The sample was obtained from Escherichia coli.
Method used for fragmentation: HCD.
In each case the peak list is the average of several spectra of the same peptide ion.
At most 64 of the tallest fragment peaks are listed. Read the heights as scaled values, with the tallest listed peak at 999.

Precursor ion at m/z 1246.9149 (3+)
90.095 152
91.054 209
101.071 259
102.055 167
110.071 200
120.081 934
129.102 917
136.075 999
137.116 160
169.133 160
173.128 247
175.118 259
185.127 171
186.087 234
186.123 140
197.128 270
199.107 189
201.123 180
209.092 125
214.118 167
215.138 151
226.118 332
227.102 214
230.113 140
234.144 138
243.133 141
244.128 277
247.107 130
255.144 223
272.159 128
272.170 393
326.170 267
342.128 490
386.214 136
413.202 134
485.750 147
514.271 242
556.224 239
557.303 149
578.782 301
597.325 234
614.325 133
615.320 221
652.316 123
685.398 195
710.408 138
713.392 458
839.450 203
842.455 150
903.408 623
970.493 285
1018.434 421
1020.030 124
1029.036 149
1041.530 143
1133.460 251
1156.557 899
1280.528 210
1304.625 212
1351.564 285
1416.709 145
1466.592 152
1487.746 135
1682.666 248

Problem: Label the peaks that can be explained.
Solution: 175.118 y1; 272.170 y2; 386.214 y3; 514.271 y5; 615.320 y6; 903.408 y8; 1018.434 y9; 1133.460 y10; 1280.528 y11; 1351.564 y12; 1466.592 y13; 1682.666 y15; 201.123 b2; 557.303 b5; 614.325 b6; 713.392 b7; 970.493 b9; 485.750 b9++; 1041.530 b10; 1156.557 b11; 578.782 b11++; 652.316 b12++; 1416.709 b13; 1487.746 b14; 1029.036 b19++; 255.144 y2-NH3; 1020.030 b19-H2O++; 173.128 a2; 685.398 a7; 185.127 internal-LA; 186.087 internal-AN; 186.123 internal-NV-CO; 214.118 internal-NV; 230.113 internal-TGA; 244.128 internal-DK; 101.071 immonium Q; 102.055 immonium E; 120.081 immonium F

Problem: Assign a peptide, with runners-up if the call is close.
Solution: SIREAGVQEADFLANVDKLSEDAFDDQC[+57.0215]TGANPR (confidence 99%)

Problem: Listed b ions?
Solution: b2, b5, b6, b7, b9, b10, b11, b12, b13, b14 and b19.

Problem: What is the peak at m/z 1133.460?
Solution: The peak at m/z 1133.460 is the ion y10, which here means the last 10 residues (DDQCTGANPR), charge 1+.

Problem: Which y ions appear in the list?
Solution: y1, y2, y3, y5, y6, y8, y9, y10, y11, y12, y13 and y15.